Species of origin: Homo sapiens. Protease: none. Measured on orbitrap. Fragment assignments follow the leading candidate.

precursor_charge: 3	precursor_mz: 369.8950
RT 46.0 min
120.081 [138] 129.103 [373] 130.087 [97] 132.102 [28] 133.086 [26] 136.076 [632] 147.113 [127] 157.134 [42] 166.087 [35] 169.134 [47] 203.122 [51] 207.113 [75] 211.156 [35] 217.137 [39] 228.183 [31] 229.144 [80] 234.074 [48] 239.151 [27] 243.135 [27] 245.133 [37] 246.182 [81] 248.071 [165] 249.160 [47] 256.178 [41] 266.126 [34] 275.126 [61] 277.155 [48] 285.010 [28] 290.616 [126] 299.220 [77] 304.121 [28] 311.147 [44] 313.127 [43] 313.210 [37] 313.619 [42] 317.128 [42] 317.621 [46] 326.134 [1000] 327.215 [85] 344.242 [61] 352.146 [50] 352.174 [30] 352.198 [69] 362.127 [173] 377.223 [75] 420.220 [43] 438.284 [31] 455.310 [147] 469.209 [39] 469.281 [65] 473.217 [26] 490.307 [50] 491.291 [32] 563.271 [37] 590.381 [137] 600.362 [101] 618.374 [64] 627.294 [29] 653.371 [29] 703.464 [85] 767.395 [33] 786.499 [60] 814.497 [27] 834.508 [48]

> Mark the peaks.
y1 +K at 147.113, y2 +V at 246.182, y3 +M at 377.223, y4 +L at 490.307, y5 +Y at 653.371, b2 +RV at 256.178, b3 +A at 327.215, b4 +K at 455.310, b5 +Y at 618.374, y1-H2O at 129.103, y1-NH3 at 130.087, b2-NH3 at 239.151, b2-NH3^2+ at 120.081, b4-NH3 at 438.284, b5-H2O at 600.362, a2 at 228.183, a3 at 299.220, a5 at 590.381, immonium Y at 136.076

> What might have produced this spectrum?
RVAKYLMVK
Confidence: almost certain

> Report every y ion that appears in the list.
y1, y2, y3, y4 and y5.

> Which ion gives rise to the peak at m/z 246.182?
The ion at m/z 246.182 is y2, corresponding to the last 2 residues (VK), charge 1+.

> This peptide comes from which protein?
Zinc finger ZZ-type and EF-hand domain-containing protein 1 (ZZEF1, O43149), residues 672 to 680.